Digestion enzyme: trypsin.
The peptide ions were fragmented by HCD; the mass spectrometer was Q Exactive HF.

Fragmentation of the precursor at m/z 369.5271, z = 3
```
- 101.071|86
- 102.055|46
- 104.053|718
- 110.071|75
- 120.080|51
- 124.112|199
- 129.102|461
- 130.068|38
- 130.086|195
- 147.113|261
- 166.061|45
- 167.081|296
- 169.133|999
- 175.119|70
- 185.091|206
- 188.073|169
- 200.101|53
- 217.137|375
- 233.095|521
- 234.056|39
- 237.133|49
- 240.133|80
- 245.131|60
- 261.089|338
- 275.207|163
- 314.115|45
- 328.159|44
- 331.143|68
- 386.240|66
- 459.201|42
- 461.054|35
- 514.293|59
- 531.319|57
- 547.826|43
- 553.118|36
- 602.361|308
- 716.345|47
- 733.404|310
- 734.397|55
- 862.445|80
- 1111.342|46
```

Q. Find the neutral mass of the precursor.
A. 1105.559 Da, which is the difference m/z − 1.00728 multiplied by 3.

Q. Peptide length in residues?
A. Peptide length = 9 residues.

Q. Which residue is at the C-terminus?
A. Residue: lysine (K).

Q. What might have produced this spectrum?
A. {"LMEMAQQKK": "99%"}

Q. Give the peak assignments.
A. 104.053 -> Imm-M, 129.102 -> y1-H2O, 217.137 -> a2, 733.404 -> y6, 602.361 -> y5, 147.113 -> y1, 130.086 -> y1-NH3, 275.207 -> y2, 101.071 -> Imm-Q, 862.445 -> y7, 331.143 -> int. MAQ, 386.240 -> y3-NH3, 245.131 -> b2, 514.293 -> y4-NH3, 531.319 -> y4, 102.055 -> Imm-E, 328.159 -> int. AQQ, 459.201 -> int. MAQQ

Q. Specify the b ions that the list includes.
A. b2.

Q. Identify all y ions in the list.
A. y1, y2, y4, y5, y6 and y7.

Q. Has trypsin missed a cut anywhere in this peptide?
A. 1, C-terminal to K8.